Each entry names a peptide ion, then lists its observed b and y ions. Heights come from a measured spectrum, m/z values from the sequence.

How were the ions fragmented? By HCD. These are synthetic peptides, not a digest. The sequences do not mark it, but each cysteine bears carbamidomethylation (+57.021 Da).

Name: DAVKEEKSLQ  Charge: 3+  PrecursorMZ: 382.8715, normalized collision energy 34
147.076 100 y1+
187.071 68 b2+
260.160 13 y2+
286.140 13 b3+
431.237 68 y7++
444.227 11 b8++
475.287 21 y4+
480.772 13 y8++
516.290 8 y9++
543.277 13 b5+
604.330 24 y5+
672.320 13 b6+
733.373 55 y6+
800.415 5 b7+
861.468 21 y7+

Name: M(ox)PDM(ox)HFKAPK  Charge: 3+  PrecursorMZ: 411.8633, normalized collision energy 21
147.113 6 y1+
244.166 8 y2+
245.095 4 b2+
295.687 8 y5++
315.203 9 y3+
322.612 5 b5++
360.122 10 b3+
364.216 2 y6++
396.146 2 b6++
437.734 34 y7++
443.298 6 y4+
495.247 25 y8++
543.774 100 y9++
590.366 7 y5+
644.217 3 b5+

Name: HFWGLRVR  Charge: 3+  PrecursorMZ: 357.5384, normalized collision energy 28
175.119 10 y1+
274.187 3 y2+
285.135 9 b2+
300.701 3 y5++
393.740 37 y6++
399.214 2 b6++
467.275 100 y7++
528.235 5 b4+
600.394 3 y5+

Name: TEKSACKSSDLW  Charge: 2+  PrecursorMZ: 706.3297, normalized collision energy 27
205.097 42 y1+
231.098 31 b2+
318.181 26 y2+
359.193 13 b3+
446.225 16 b4+
490.229 5 b9++
517.262 10 b5+
520.240 2 y4+
547.743 43 b10++
591.285 90 y10++
604.285 100 b11++
655.806 10 y11++
677.292 13 b6+
735.367 12 y6+
805.387 15 b7+
892.419 5 b8+
895.398 19 y7+
966.435 25 y8+
979.451 7 b9+
1053.467 66 y9+
1094.478 32 b10+
1181.562 19 y10+
1207.562 38 b11+

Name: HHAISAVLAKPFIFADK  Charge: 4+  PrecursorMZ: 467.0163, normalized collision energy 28
147.113 11 y1+
230.127 6 b4++
240.626 3 y4++
262.140 12 y2+
273.643 19 b5++
275.125 37 b2+
309.161 12 b6++
333.177 13 y3+
346.162 31 b3+
358.696 4 b7++
383.894 2 y10+++
416.917 3 y11+++
419.229 15 y7++
459.246 21 b4+
480.245 28 y4+
483.276 22 y8++
518.795 17 y9++
546.278 15 b5+
575.337 70 y10++
593.329 9 y5+
617.315 48 b6+
624.871 35 y11++
636.864 5 b12++
660.390 12 y12++
693.406 2 b13++
703.906 17 y13++
716.384 17 b7+
740.398 6 y6+
829.468 2 b8+
837.451 100 y7+
900.505 4 b9+
965.545 9 y8+
1036.583 11 y9+
1149.667 4 y10+

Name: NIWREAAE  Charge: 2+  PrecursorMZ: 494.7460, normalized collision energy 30
148.060 24 y1+
219.098 11 y2+
228.134 13 b2+
350.182 1 b5++
385.701 1 b6++
437.725 2 y7++
575.278 13 y5+
699.357 4 b5+
761.358 100 y6+
770.394 8 b6+
841.432 11 b7+
874.442 4 y7+

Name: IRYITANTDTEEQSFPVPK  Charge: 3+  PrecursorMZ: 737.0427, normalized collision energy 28
147.113 9 y1+
244.166 100 y2+
270.192 3 b2+
343.234 4 y3+
416.737 2 b7++
433.256 2 b3+
440.287 37 y4+
466.248 2 y8++
467.261 8 b8++
524.775 4 b9++
546.340 18 b4+
575.299 12 b10++
581.293 3 y10++
587.355 18 y5+
639.820 3 b11++
647.388 12 b5+
674.387 30 y6+
704.341 5 b12++
718.425 18 b6+
746.352 2 y13++
768.370 3 b13++
802.446 22 y7+
811.886 7 b14++
832.468 21 b7+
885.421 2 b15++
931.488 27 y8+
933.515 9 b8+
933.947 2 b16++
1048.542 20 b9+
1060.531 13 y9+
1149.590 7 b10+
1161.579 11 y10+
1276.606 6 y11+
1278.632 10 b11+
1407.675 5 b12+

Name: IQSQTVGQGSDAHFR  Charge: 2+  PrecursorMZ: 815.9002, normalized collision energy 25
175.119 10 y1+
242.150 37 b2+
322.187 16 y2+
329.182 9 b3+
457.241 5 b4+
459.246 9 y3+
530.283 10 y4+
558.288 9 b5+
645.310 5 y5+
651.813 6 y12++
657.357 12 b6+
695.329 59 y13++
714.378 3 b7+
732.342 7 y6+
759.358 16 y14++
789.364 32 y7+
842.437 4 b8+
917.422 11 y8+
974.444 100 y9+
1073.512 25 y10+
1101.517 5 b11+
1174.560 31 y11+
1302.619 4 y12+
1309.613 6 b13+
1389.651 41 y13+
1456.682 3 b14+

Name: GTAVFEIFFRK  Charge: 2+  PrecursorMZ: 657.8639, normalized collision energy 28
147.113 5 y1+
159.076 7 b2+
230.114 24 b3+
303.214 10 y2+
329.182 37 b4+
450.282 15 y3+
476.250 7 b5+
493.777 34 y7++
543.311 37 y8++
578.829 39 y9++
597.351 39 y4+
605.293 7 b6+
629.353 5 y10++
710.435 37 y5+
718.377 5 b7+
839.477 49 y6+
986.546 100 y7+
1085.614 15 y8+
1156.651 7 y9+
1168.615 2 b10+

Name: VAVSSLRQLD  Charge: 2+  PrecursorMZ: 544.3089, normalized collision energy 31
134.045 3 y1+
171.113 74 b2+
247.129 4 y2+
270.181 13 b3+
357.213 5 b4+
375.187 1 y3+
409.722 2 y7++
421.248 7 b8++
444.245 2 b5+
459.256 7 y8++
477.790 1 b9++
531.289 10 y4+
644.373 11 y5+
713.430 5 b7+
731.405 33 y6+
818.437 100 y7+
841.489 10 b8+
917.505 56 y8+
988.542 21 y9+

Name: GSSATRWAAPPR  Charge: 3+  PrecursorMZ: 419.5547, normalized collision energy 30
145.061 9 b2+
175.119 11 y1+
185.116 6 y3++
272.172 6 y2+
369.224 32 y3+
427.243 3 y7++
440.262 16 y4+
477.767 35 y8++
511.299 7 y5+
513.286 40 y9++
556.802 100 y10++
560.279 2 b6+
697.378 8 y6+

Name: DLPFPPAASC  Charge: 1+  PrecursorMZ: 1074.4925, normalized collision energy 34
179.048 2 y1+
229.118 2 b2+
266.081 3 y2+
326.171 6 b3+
337.118 1 y3+
505.208 12 y5+
602.260 100 y6+
846.381 2 y8+

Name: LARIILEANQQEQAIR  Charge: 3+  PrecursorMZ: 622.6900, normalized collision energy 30
175.119 44 y1+
185.128 2 b2+
284.202 6 b5++
288.203 21 y2+
340.745 5 b6++
341.230 10 b3+
359.240 39 y3+
372.704 3 y6++
405.266 13 b7++
436.733 5 y7++
440.784 7 b8++
454.314 12 b4+
487.299 56 y4+
493.754 4 y8++
497.806 12 b9++
561.835 21 b10++
567.398 66 b5+
616.341 100 y5+
625.864 5 b11++
680.482 52 b6+
690.386 4 b12++
744.400 86 y6+
789.934 4 b14++
809.524 87 b7+
872.458 27 y7+
880.561 58 b8+
986.501 16 y8+
994.604 34 b9+
1057.538 8 y9+
1122.663 11 b10+
1186.581 2 y10+
1250.722 2 b11+
1379.764 2 b12+

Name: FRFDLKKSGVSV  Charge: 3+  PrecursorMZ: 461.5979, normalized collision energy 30
118.086 35 y1+
205.118 48 y2+
283.640 1 b4++
304.177 6 b2+
352.719 4 y7++
404.229 2 b6++
409.261 45 y8++
468.277 7 b7++
511.793 5 b8++
540.308 8 y10++
566.272 100 b4+
576.335 31 y6+
589.838 42 b10++
633.354 42 b11++
679.356 11 b5+
704.430 8 y7+
807.451 13 b6+
935.546 4 b7+